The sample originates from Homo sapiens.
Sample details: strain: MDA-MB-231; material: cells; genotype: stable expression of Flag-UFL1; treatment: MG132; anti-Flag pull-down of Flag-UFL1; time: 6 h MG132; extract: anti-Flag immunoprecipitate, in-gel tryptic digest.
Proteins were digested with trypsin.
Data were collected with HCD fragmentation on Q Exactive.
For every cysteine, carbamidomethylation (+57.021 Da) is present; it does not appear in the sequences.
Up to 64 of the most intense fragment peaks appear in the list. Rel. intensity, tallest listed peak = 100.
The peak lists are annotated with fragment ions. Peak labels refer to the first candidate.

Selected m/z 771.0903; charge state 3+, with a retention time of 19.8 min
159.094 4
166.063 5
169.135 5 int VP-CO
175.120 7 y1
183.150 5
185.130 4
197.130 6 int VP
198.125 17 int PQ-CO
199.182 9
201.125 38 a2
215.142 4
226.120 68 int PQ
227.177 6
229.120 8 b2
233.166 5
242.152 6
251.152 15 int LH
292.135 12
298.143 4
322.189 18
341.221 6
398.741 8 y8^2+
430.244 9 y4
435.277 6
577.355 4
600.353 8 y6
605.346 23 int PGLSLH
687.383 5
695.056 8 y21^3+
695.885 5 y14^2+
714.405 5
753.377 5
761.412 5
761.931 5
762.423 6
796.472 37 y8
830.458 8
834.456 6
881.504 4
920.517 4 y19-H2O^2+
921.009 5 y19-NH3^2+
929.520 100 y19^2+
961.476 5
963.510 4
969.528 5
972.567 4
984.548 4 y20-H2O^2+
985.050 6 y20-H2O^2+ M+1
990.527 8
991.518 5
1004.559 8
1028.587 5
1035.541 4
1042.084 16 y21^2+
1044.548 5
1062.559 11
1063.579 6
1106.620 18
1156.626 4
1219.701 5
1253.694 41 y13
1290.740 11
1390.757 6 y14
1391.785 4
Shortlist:
- DIPQPGLSLHPSSSVPVGLPTGR, probability 90%
Explained intensity: 63% | Bonds covered: 8 of 22 | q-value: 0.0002 | Species: Homo sapiens | Observed mass: 2310.249 Da